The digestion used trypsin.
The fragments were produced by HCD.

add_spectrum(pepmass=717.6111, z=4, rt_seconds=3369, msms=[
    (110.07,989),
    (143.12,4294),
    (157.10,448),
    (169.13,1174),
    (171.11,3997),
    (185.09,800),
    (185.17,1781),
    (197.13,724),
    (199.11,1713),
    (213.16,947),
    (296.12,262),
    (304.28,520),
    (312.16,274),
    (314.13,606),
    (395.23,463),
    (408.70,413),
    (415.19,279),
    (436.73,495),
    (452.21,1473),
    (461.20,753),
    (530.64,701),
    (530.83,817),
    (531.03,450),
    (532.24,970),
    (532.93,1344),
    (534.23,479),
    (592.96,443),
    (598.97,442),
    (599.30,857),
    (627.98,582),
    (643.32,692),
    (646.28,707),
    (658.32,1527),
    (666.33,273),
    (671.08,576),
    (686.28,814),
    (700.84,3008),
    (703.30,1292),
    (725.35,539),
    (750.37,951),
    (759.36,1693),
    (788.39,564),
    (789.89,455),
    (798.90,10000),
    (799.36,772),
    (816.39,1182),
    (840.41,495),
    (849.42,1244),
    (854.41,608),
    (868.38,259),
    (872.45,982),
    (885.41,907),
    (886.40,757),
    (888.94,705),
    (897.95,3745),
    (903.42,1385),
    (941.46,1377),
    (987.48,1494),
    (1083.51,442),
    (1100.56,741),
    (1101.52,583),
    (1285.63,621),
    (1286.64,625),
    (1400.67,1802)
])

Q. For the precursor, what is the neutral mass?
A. Applying (m/z − 1.00728) × 4 yields 2866.415 Da.

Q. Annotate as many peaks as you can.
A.
658.32  y6
759.36  y7 +T
872.45  y8 +L
436.73  y8^2
987.48  y9 +D
1100.56  y10 +L
1285.63  y13 +GGA
643.32  y13^2
1400.67  y14 +N[Deamidated]
700.84  y14^2
750.37  y15^2 +V
798.90  y16^2 +P
532.93  y16^3
849.42  y17^2 +T
897.95  y18^2 +P
598.97  y18^3
941.46  y19^2 +S
627.98  y19^3
171.11  b2 +AV
816.39  b8
789.89  y16-18^2
840.41  y17-18^2
888.94  y18-18^2
799.36  b8-17
143.12  a2
788.39  a8
157.10  internal PS-28
169.13  internal VP-28
185.09  internal PS
197.13  internal VP
199.11  internal PT
296.12  internal PSE-18
312.16  internal PVN[Deamidated]
314.13  internal PSE
395.23  internal PTPV
461.20  internal PSEF
532.24  internal PSEFA
646.28  internal PSEFAN
110.07  immonium H
599.30  y18^3 13C
1286.64  y13 13C

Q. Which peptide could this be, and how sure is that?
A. AVPSEFANGLSPTPVN[Deamidated]GGALDLTSSHAEK
P(correct): 0.99

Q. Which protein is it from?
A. Sal-like protein 1 (SALL1, Q9NSC2), residues 951 to 979.

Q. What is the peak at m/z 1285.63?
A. m/z 1285.63: y13, the last 13 residues (GGALDLTSSHAEK), charge 1+.

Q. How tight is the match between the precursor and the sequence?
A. Error in ppm: +5.9 (calculated m/z 717.6069).

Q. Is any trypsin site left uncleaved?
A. There are none.